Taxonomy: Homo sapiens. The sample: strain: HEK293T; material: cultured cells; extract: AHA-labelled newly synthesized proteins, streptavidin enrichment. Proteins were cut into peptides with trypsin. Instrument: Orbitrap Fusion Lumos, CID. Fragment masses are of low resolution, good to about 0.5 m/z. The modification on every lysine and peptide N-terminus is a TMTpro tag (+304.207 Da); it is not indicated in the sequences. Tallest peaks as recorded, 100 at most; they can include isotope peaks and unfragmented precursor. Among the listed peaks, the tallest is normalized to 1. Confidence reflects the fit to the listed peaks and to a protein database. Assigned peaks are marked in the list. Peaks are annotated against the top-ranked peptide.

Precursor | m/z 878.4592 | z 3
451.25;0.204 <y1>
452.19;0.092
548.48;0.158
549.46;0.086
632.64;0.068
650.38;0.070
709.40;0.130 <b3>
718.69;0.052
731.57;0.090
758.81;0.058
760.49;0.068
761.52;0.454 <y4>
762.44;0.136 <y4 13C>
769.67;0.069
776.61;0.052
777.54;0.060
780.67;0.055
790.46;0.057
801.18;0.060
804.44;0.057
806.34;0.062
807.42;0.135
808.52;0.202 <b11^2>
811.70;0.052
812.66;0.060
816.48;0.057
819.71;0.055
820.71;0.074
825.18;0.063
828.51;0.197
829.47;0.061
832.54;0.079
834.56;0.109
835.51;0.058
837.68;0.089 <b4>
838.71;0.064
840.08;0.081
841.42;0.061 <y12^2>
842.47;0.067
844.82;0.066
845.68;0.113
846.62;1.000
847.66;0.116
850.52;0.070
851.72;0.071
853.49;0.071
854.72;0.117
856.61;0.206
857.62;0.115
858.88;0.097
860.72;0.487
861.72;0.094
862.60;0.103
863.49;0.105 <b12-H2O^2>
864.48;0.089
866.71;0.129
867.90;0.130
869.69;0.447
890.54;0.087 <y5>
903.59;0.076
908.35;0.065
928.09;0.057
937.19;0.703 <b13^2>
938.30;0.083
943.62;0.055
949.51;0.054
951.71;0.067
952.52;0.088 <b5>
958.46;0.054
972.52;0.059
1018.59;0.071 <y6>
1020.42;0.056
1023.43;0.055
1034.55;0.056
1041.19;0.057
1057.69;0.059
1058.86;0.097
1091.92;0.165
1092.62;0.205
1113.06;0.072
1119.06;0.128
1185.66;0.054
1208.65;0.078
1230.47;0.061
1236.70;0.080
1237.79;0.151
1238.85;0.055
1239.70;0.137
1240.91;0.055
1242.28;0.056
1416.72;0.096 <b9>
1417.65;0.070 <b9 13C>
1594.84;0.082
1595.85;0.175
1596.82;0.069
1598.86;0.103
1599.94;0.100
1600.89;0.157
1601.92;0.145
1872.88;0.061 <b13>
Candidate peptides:
1. QLYQDYSDVQAQEPNVK, 0.90
PTMs: only the fixed ones
Calculated monoisotopic mass: 2632.3630 Da
Precursor error: -2.7 ppm
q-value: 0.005
Observed mass: 2632.356 Da
Order taken from the database: Q1-Y3, Y6-V9, Q10-A11, P14-V16